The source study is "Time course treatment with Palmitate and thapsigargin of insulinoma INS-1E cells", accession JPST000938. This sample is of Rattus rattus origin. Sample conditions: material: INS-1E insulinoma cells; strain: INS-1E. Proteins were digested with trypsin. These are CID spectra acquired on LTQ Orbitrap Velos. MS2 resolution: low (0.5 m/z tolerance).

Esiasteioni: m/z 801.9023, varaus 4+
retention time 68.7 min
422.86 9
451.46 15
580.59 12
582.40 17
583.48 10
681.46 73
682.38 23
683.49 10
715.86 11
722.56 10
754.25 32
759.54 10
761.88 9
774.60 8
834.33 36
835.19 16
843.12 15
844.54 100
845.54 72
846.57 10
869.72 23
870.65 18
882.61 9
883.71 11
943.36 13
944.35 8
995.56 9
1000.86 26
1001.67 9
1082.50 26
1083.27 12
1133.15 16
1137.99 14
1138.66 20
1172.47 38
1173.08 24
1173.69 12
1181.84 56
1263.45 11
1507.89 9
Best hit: (itraq8)-YNVYPTYDFAC(cam)PIVDSIEGVTHALR (90%)
Mods: an iTRAQ 8-plex tag on the N-terminus and carbamidomethylation on C11; Formula: C139[13C]7H218N35[15N]O43S; Matched intensity: 46%; Bond coverage: 10 of 24; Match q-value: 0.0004; Residues the ladder does not order: Y1-N2, P5-Y7, P12-S16, E18-R25
Identified fragments: y8 at 882.61, y9 at 995.56, y14(2+) at 754.25, y15(2+) at 834.33, y16(2+) at 869.72, y17(2+) at 943.36, y18(2+) at 1000.86, b2 at 582.40, b3 at 681.46, b4 at 844.54, b4(2+) at 422.86, y10 or y19(2+) at 1082.50, b3+i at 682.38